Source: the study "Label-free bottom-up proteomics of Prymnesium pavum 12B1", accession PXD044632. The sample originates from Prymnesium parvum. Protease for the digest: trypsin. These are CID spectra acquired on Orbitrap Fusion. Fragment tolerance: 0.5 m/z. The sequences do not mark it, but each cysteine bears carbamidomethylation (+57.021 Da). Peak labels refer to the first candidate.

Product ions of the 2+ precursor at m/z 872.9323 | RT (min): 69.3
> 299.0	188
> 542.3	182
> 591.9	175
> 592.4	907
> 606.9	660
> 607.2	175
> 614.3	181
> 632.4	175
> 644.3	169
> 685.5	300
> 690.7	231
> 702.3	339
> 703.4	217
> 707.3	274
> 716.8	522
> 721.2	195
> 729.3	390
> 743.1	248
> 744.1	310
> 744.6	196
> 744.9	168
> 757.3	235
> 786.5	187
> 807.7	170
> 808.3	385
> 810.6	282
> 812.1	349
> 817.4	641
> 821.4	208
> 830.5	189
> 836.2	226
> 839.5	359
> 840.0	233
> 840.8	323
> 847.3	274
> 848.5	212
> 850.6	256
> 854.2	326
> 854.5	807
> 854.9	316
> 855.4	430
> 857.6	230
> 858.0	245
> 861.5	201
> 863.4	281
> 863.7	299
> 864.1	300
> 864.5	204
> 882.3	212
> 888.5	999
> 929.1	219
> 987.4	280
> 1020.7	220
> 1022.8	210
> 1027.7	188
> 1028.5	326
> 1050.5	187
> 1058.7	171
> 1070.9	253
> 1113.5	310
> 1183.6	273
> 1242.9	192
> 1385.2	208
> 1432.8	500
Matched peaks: 614.3 is y6-H2O; 632.4 is y6; 817.4 is y8; 857.6 is b8; 864.1 is precursor-H2O^2+; 888.5 is y9; 987.4 is y10; 1058.7 is y11; 1113.5 is b11
Peptide: IQDVCAAVAGQGITEGR
Confidence: highly likely, 90%
Mods: only the fixed ones
Chemical formula: C71H121N23O26S
Monoisotopic mass: 1743.8574 Da
Share of listed intensity explained: 17%
Backbone bonds with an ion: 5 of 16
Measured neutral mass: 1743.850 Da
Residues the ladder does not order: I1-A6, G10-Q11, G12-R17